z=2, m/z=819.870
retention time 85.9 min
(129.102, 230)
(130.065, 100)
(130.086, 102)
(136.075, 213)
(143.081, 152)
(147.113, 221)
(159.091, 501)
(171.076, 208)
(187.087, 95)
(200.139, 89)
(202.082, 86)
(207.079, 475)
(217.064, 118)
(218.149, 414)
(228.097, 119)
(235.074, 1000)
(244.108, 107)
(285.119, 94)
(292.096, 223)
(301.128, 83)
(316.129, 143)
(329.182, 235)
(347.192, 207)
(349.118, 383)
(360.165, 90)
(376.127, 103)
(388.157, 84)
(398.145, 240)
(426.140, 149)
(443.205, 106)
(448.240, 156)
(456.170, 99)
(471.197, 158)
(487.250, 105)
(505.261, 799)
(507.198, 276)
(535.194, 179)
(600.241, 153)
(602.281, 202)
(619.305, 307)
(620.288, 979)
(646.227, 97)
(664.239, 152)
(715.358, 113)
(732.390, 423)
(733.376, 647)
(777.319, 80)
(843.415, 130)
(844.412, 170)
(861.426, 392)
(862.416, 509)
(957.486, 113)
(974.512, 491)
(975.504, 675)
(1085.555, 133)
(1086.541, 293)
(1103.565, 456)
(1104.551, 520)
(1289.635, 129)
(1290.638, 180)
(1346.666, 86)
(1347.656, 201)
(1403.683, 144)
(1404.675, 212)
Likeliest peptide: M[Oxidation]SGGWELELN[Deamidated]GTEAK
Certainty: 90%
Mods: oxidation on M1 and deamidation on N10 | Share of listed intensity explained: 74% | Bond coverage: 13 of 14 | Species: Homo sapiens | Residues the ladder does not order: M1-S2
Identified fragments: y1-H2O (129.102) | y1-NH3 (130.086) | y1 (147.113) | imm(W) (159.091) | b2-CH4SO (171.076) | y2-H2O (200.139) | internal SGG (202.082) | a2 (207.079) | b2-H2O (217.064) | y2 (218.149) | b3-CH4SO (228.097) | b2 (235.074) | internal GW (244.108) | b4-CH4SO (285.119) | b3 (292.096) | internal GGW (301.128) | internal WE (316.129) | y3-H2O (329.182) | y3 (347.192) | b4 (349.118) | y4 (448.240) | b5-CH4SO (471.197) | y5-H2O (487.250) | y5 (505.261) | a5 (507.198) | b5 (535.194) | b6-CH4SO (600.241) | y6-H2O (602.281) | y6 (620.288) | b6-H2O (646.227) | b6 (664.239) | y7-H2O (715.358) | y7 (733.376) | b7 (777.319) | y8-H2O (844.412) | y8 (862.416) | y9-H2O (957.486) | y9 (975.504) | y10-H2O (1086.541) | y10 (1104.551) | y11 (1290.638) | y12 (1347.656) | y13 (1404.675)

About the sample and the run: Species: Homo sapiens. The sample: strain: HEK 293 Jump In T-REx; material: cells; genotype: overexpression of strep-HA-tagged SLC15A3; treatment: doxycycline induction; dose: 1 µg/mL doxycycline; time: 24 h induction; medium: high-glucose DMEM with 10% FBS; extract: StrepTactin affinity purification. Peptides were generated by digestion with trypsin. Fragmentation was carried out by HCD, with Q Exactive as the instrument.